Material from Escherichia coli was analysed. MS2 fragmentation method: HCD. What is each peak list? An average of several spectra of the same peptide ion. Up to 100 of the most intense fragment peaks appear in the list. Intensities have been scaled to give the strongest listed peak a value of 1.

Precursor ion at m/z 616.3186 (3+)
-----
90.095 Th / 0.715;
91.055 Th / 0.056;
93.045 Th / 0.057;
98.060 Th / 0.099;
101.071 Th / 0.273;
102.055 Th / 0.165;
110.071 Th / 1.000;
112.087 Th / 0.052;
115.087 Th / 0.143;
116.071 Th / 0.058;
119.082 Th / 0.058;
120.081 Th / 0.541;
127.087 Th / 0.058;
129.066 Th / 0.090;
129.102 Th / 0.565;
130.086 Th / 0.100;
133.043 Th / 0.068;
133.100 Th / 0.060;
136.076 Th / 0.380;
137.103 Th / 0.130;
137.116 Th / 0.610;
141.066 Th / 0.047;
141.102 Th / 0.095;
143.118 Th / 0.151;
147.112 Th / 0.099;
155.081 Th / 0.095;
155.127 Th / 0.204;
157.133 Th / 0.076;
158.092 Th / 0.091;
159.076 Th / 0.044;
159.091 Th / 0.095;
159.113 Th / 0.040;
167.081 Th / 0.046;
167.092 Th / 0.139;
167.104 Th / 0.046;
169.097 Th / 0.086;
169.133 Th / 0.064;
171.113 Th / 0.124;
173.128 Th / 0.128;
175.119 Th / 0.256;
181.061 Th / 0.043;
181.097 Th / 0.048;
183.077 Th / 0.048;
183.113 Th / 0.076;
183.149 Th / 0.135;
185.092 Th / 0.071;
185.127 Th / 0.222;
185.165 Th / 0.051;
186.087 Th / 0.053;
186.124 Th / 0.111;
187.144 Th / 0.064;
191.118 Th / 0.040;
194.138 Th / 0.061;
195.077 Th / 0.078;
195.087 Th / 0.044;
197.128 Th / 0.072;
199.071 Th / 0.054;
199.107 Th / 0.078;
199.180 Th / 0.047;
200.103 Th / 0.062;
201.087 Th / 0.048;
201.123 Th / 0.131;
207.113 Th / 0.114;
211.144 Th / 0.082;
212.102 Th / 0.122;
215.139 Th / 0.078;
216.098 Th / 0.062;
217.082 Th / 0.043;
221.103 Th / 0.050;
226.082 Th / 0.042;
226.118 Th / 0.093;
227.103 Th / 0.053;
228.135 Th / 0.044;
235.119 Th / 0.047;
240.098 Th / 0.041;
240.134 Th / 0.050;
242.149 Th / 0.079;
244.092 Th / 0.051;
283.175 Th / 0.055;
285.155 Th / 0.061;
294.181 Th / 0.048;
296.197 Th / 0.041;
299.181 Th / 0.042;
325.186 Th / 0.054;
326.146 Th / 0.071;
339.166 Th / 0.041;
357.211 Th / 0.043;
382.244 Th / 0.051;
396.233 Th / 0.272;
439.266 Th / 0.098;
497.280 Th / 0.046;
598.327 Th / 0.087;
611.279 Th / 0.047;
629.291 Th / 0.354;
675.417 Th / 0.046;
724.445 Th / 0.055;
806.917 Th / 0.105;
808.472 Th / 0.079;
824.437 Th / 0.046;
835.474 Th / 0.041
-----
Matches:
  AFR[Label:13C(6)15N(4)]EDPQANPLTTPSGK[Label:13C(6)15N(2)] - 90%
Modifications: a heavy SILAC label on R3 and a heavy SILAC label on K17
Explained intensity: 23%
Protein match: Dimethyl sulfoxide reductase DmsA (dmsA, P18775)
Species: Escherichia coli
Interpreted peaks: 101.07 Imm-Q | 102.06 Imm-E | 120.08 Imm-F | 137.12 y1-H2O | 155.13 y1 | 191.12 a2 | 194.14 y2-H2O | 299.18 y3 | 396.23 y4 | 497.28 y5 | 598.33 y6 | 611.28 b5-H2O | 629.29 b5